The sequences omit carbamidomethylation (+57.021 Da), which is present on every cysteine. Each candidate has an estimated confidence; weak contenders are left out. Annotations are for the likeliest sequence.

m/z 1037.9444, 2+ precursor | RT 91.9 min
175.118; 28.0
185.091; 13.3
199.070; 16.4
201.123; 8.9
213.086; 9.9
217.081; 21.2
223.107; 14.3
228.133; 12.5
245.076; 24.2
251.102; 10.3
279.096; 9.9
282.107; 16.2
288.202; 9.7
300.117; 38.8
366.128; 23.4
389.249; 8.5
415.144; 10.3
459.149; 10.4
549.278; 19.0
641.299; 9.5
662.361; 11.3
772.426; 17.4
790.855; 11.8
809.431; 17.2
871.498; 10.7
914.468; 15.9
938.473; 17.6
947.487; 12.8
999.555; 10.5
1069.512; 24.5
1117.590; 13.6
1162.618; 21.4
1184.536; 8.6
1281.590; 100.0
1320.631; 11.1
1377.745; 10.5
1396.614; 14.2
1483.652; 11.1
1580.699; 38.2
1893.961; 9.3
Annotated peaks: 175.118 y1+ +R; 389.249 y3+ +LT; 549.278 y4+ +C; 662.361 y5+ +L; 809.431 y6+ +F; 938.473 y7+ +E; 1069.512 y8+ +M; 1184.536 y9+ +D; 1281.590 y10+ +P; 641.299 y10++; 1396.614 y11+ +D; 1483.652 y12+ +S; 1580.699 y13+ +P; 790.855 y13++; 217.081 b2+ +[Acetyl]-SS; 199.070 b2-H2O+; 185.091 int. PS; 213.086 int. DP; 223.107 int. SY-CO; 251.102 int. SY; 279.096 int. YD; 282.107 int. DPS-H2O; 300.117 int. DPS; 366.128 int. SYD; 415.144 int. DPSD; 459.149 int. DPDM
Peptide matches:
* [Acetyl]-SSYDPSDPDMEFLCLTR	99%
Elemental formula: C88H131N21O33S2 | Calculated mass: 2073.8660 Da | Intensity explained: 73% | Observed mass: 2073.874 Da | Residues whose order the peaks leave open: S1-S2, Y3-D4, L15-T16

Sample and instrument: The study covers Homo sapiens and Doryteuthis pealeii. Protease used: trypsin. Acquired on Orbitrap Exploris 480 with HCD.